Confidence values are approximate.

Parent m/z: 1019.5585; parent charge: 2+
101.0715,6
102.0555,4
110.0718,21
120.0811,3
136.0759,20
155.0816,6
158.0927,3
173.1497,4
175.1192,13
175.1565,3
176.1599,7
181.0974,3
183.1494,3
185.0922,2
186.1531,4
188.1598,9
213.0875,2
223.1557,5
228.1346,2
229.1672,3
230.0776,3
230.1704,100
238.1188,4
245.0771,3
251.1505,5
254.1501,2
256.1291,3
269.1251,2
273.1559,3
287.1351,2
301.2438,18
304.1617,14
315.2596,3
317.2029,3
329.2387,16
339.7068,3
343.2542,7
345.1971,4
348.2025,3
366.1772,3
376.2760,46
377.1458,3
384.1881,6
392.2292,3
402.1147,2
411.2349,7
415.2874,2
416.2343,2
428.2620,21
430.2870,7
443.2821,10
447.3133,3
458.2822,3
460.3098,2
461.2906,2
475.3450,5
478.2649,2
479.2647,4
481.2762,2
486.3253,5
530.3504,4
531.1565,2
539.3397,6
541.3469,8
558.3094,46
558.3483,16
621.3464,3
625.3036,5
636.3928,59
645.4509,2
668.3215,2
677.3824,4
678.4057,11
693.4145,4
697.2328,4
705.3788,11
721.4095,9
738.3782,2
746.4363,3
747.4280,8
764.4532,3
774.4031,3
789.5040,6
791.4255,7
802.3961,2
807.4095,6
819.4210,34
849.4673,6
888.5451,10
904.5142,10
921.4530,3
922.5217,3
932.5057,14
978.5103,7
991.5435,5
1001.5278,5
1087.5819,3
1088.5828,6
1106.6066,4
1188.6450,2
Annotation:
- y1, 376.2760
- y2, 539.3397
- y3, 636.3928
- y4, 764.4532
- y6, 922.5217
- y8, 1106.6066
- b1, 329.2387
- b2, 443.2821
- b3, 558.3094
- b4, 705.3788
- b5, 819.4210
- b6, 932.5057
- y4-H2O, 746.4363
- y4-NH3, 747.4280
- y6-H2O, 904.5142
- b5-NH3, 802.3961
- b7-H2O, 1001.5278
- a1, 301.2438
- a2, 415.2874
- a4, 677.3824
- a5, 791.4255
- internal-PG, 155.0816
- internal-SP, 185.0922
- internal-NL, 228.1346
- internal-ND, 230.0776
- internal-PGT-H2O, 238.1188
- internal-PGT, 256.1291
- internal-GTQ-H2O, 269.1251
- internal-GTQ, 287.1351
- internal-NDF, 377.1458
- internal-PGTQ, 384.1881
- imm. Q, 101.0715
- imm. F, 120.0811
- imm. Y, 136.0759
- whole tag, 230.1704
Top hit: (tmt)-VNDFNLSPGTQPYK(tmt) (prob. 99%)
Calculated mass: 2037.0937 Da
Precursor error: +4.3 ppm
Intensity explained: 58%
Cleavages seen: 11 of 13
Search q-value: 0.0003
Protein: Eukaryotic translation initiation factor 2A (Eif2a, Q8BJW6)

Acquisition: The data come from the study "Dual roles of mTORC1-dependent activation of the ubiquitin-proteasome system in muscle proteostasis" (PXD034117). Taxon: Mus musculus. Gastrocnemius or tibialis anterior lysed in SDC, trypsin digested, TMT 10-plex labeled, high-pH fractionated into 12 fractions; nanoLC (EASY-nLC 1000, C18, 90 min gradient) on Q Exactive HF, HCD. Experimental condition: material: skeletal muscle. The protease used was trypsin. What were the spectra measured on? Q Exactive HF.